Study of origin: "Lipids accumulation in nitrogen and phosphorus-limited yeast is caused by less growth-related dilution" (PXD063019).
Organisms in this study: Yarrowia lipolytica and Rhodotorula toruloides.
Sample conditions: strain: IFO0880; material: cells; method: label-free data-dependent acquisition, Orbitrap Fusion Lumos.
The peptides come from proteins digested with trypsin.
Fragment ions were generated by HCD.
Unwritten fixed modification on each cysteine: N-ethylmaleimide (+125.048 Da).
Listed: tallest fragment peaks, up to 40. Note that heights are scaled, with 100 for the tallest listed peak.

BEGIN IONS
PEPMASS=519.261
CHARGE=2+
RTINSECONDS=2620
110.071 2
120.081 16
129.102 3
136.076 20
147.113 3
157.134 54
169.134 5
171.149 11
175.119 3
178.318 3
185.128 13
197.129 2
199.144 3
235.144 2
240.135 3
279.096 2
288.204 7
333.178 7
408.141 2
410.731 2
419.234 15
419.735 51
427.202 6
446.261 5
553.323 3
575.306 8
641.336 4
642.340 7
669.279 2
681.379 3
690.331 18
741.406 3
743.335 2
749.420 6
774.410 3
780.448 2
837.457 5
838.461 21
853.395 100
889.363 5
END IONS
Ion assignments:
- y7, 853.395
- a2, 157.134
- imm Y, 136.076
- y6, 690.331
- b2, 185.128
- y5, 575.306
- y3, 333.178
- y7^2, 427.202
- y4, 446.261
- y1-H2O, 129.102
- y1, 147.113
- YDE internal, 408.141
- YD internal, 279.096
Peptide matches:
#1 AIYDELGEK	secure, 99%
Theoretical neutral mass: 1036.5077 Da | Matched intensity: 56% | Bonds covered: 6 of 8 | Precursor neutral mass: 1036.507 Da | Stretches of unproven order: A1-I2, G7-E8